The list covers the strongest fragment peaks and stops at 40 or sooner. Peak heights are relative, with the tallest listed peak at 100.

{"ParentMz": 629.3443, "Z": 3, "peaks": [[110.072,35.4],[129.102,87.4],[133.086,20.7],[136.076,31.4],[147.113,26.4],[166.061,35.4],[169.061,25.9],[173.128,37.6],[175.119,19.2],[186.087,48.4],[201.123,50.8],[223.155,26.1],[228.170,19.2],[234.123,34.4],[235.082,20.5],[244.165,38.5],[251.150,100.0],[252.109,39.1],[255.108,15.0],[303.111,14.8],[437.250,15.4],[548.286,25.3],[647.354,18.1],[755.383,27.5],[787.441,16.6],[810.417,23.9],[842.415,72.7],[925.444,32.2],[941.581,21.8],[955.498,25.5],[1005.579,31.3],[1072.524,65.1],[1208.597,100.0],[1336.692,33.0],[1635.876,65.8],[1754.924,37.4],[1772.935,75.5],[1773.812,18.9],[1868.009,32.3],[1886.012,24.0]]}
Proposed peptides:
- LHSLVKPSVDYVC[Carbamidomethyl]QLK, very high
Monoisotopic mass: 1885.0132 Da | Error: -1.1 ppm | Bonds covered: 9 of 15 | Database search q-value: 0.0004 | Source protein: Glutathione S-transferase LANCL1 (LANCL1, O43813) | Protein positions: 240-255 | Organism: Homo sapiens | Measured neutral mass: 1885.011 Da | Residues whose order the peaks leave open: S3-V5, P7-V9, C13-L15
Fragment matches: {"110.072": "H immonium", "129.102": "y1-H2O", "136.076": "Y immonium", "147.113": "y1", "173.128": "int. SL-CO", "201.123": "int. SL", "223.155": "a2", "228.170": "int. VK", "251.150": "b2", "437.250": "int. HSLV", "548.286": "y4", "647.354": "y5", "810.417": "y6", "925.444": "y7", "1208.597": "y10", "1336.692": "y11", "1635.876": "y14", "1754.924": "y15-H2O", "1772.935": "y15", "1886.012": "p"}

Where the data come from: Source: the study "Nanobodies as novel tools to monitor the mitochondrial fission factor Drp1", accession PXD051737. Organism of origin: Homo sapiens. Sample details: strain: U2OS; material: cell lysate pull-down (bound fraction); extract: nanotrap immunoprecipitation. Peptides were produced with trypsin as the protease. Spectrometer: Q Exactive HF. Fragment peaks have been charge-reduced to 1+ wherever their charge could be determined.